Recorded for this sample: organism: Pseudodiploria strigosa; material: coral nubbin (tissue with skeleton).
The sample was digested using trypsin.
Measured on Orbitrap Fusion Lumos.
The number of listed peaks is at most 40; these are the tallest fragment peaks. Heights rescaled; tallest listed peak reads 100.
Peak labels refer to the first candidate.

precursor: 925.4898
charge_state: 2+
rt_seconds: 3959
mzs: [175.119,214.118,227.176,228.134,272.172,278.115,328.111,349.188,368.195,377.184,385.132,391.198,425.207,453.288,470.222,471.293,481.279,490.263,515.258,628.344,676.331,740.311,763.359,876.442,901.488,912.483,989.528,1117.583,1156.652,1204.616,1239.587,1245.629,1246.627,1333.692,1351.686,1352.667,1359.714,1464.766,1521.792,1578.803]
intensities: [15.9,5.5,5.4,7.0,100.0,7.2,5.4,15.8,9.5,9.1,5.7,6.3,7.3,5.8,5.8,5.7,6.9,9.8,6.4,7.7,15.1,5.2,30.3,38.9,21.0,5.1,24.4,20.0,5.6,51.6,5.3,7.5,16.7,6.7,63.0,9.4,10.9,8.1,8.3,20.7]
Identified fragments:
  175.119 y(1) +R
  490.263 y(4) +EVS
  676.331 y(6) +GE
  763.359 y(7) +S
  876.442 y(8) +L
  989.528 y(9) +I
  1117.583 y(10) +Q
  1204.616 y(11) +S
  1351.686 y(12) +F
  1464.766 y(13) +L
  1521.792 y(14) +G
  1578.803 y(15) +G
  368.195 b(5)-18
  481.279 b(6)-18
  628.344 b(7)-18
  227.176 int(IL)
  228.134 int(IGG)
Proposed peptide: GTIGGLFSQILSGEEVSR 0.99
Modified residues: none | Chemical formula: C80H132N22O28 | Theoretical neutral mass: 1848.9581 Da | Explained intensity: 55% | Cleavages seen: 12 of 17 | Order not shown by the fragments: G1-I3, G13-E14, E15-S17
Apparently also in the isolation window: VGGYILGEFGNLIAGDPR [z=2] - b(3) 214.118, y(2) 272.172, b(4) 377.184, y(5) 515.258, y(12) 1245.629